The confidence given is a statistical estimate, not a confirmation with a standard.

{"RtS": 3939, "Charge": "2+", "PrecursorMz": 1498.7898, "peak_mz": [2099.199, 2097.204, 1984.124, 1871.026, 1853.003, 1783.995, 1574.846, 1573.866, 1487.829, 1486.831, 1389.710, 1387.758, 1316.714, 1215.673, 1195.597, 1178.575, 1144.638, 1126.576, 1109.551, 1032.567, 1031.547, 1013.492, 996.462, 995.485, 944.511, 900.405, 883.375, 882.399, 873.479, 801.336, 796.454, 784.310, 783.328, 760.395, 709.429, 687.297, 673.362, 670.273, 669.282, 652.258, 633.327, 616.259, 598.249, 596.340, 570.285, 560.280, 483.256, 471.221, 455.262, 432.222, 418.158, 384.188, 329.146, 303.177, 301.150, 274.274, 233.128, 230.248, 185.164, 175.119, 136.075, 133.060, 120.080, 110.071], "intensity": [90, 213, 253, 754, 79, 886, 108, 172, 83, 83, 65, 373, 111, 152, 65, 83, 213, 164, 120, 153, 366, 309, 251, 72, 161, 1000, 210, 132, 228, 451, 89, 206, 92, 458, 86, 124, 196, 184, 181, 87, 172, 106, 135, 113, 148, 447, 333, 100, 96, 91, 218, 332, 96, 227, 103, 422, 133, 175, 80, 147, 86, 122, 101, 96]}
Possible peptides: {"SGE(cam)SPTANVLLSPLSVATALSALSLGAEQR": "low, 50%", "(cam)-SGESPTANVLLSPLSVATALSALSLGAEQR": "very low, 5%", "other": "low, 45%"}
The site of the modification is ambiguous.
Measured neutral mass: 2995.565 Da
Ions assigned for the leading candidate: 900.405 -> b9; 1783.995 -> y18; 1871.026 -> y19; 760.395 -> y7; 801.336 -> b8; 560.280 -> y5; 1387.758 -> y14; 1031.547 -> y10; 483.256 -> internal-PTANV; 384.188 -> internal-PTAN; 1013.492 -> b10; 1984.124 -> y20; 996.462 -> b10-NH3; 873.479 -> y8; 303.177 -> y2; 418.158 -> b4; 2097.204 -> y21; 1144.638 -> y11; 883.375 -> b9-NH3; 784.310 -> b8-NH3; 673.362 -> y6; 669.282 -> b7-H2O; 1573.866 -> y16; 1126.576 -> b11; 944.511 -> y9; 1215.673 -> y12; 175.119 -> y1; 598.249 -> b6-H2O; 882.399 -> b9-H2O; 687.297 -> b7; 1109.551 -> b11-NH3; 596.340 -> internal-PTANVL; 1316.714 -> y13; 616.259 -> b6; 329.146 -> internal-AEQ; 783.328 -> b8-H2O; 432.222 -> y3; 1486.831 -> y15; 1487.829 -> y15 isotope; 1853.003 -> y19-H2O; 995.485 -> b10-H2O; 1195.597 -> b12-H2O

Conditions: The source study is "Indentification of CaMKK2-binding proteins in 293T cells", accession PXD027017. Sample organism: Homo sapiens. Recorded for this sample: strain: HEK293T; material: cells; genotype: Flag empty vector; treatment: pull-down control (Flag empty vector); extract: anti-Flag immunoprecipitate. Digestion enzyme: trypsin. The spectra come from Q Exactive, and fragmentation was by HCD.